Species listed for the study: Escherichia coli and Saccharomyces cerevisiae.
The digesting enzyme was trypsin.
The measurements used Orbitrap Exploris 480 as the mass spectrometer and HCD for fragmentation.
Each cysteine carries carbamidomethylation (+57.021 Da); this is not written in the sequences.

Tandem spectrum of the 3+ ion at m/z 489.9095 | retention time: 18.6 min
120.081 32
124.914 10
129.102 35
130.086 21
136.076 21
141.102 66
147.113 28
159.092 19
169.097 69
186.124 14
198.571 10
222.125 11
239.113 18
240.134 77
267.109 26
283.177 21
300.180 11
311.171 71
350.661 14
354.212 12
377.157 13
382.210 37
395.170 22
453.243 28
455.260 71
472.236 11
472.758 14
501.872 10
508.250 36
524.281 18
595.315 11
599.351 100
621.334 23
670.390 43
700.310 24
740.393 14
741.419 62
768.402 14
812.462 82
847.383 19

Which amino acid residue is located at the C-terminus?
K (lysine).

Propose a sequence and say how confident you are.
{"HEQIIFHCQAGK": 0.99}

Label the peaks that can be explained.
ion	m/z
F immonium	120.081
y1-H2O	129.102
y1-NH3	130.086
y1	147.113
y2-H2O	186.124
a2	239.113
b2	267.109
b5(2+)	311.171
y6(2+)	350.661
b3-H2O	377.157
b3	395.170
b7(2+)	453.243
y8-NH3(2+)	472.236
b4	508.250
b5	621.334
y6	700.310
b6	768.402
y7	847.383

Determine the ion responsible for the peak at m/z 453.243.
m/z 453.243 = b7(2+); the first 7 residues (HEQIIFH), charge 2+.

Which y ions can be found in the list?
y1, y6 and y7.

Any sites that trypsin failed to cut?
There are none.

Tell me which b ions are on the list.
b2, b3, b4, b5, b6 and b7.